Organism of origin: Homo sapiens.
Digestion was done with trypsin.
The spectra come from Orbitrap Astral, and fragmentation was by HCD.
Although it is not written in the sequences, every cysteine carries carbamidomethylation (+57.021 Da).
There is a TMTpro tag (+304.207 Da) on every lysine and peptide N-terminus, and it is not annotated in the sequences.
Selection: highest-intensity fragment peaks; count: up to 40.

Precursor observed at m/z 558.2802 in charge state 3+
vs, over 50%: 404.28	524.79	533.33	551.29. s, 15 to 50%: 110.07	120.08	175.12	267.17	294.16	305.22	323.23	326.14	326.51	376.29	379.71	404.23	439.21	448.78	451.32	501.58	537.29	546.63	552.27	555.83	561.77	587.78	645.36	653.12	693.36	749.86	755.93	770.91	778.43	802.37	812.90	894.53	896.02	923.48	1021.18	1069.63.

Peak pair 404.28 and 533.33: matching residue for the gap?
The gap equals 129.05 and corresponds to glutamate (E), which has a residue mass of 129.04.

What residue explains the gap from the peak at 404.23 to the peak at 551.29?
The observed gap, 147.06, agrees with the residue mass of phenylalanine (F), 147.07.

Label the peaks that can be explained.
ion	m/z
imm(F)	120.08
y1	175.12
whole tag	305.22
a1	376.29
y3	404.23
b1	404.28
b2	533.33
y4	551.29
precursor-H2O+++	552.27
b3	693.36
y6	778.43

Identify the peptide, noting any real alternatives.
VECSDNLFTQR
Estimated probability: 0.99

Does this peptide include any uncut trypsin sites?
Missed sites: 0.

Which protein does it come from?
Mannan-binding lectin serine protease 1 (MASP1, P48740), residues 183 to 193.

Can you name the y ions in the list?
y1, y3, y4 and y6.